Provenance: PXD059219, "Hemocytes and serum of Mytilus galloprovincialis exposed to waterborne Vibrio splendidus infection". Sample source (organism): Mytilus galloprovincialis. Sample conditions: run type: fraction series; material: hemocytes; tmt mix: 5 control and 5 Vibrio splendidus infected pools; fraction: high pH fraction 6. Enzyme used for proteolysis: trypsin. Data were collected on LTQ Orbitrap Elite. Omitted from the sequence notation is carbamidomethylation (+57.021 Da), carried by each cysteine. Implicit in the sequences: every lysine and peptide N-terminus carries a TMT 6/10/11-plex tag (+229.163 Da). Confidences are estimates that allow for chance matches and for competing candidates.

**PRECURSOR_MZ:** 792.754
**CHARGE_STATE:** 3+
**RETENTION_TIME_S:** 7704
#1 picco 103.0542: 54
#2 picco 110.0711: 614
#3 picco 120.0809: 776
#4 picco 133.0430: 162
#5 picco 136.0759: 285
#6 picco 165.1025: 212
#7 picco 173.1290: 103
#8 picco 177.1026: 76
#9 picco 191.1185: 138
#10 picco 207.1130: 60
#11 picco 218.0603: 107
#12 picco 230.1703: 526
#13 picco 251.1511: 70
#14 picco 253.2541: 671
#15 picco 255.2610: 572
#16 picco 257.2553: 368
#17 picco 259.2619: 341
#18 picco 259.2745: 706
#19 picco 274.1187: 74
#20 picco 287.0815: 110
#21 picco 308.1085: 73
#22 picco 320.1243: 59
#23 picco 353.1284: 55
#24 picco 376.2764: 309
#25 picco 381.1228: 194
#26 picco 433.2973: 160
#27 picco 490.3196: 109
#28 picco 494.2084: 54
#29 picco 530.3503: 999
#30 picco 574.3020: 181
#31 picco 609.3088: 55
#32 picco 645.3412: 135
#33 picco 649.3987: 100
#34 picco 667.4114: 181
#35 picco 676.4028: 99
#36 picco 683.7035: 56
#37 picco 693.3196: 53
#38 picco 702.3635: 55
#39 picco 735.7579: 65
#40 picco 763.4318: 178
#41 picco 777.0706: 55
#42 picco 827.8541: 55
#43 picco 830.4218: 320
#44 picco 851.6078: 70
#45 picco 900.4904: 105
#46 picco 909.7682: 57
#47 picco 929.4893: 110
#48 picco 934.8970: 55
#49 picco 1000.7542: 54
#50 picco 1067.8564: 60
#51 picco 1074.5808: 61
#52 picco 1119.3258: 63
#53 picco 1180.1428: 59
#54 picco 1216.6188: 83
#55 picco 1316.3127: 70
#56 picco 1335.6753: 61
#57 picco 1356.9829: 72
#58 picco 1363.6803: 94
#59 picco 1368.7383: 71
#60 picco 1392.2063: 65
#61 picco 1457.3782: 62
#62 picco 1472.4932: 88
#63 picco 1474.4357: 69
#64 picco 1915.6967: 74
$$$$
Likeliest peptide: TAGDAGQVTEGFIHSWNK, probability 99%
Modifications: only the fixed ones; Monoisotopic mass: 2375.2276 Da; Neutral mass: 2375.240 Da
Peak labels:
110.0711,imm H
120.0809,imm F
230.1703,tag ion
376.2764,y1
490.3196,y2
574.3020,b4
645.3412,b5
676.4028,y3
702.3635,b6
763.4318,y4
830.4218,b7
900.4904,y5
929.4893,b8
1335.6753,a12
1363.6803,b12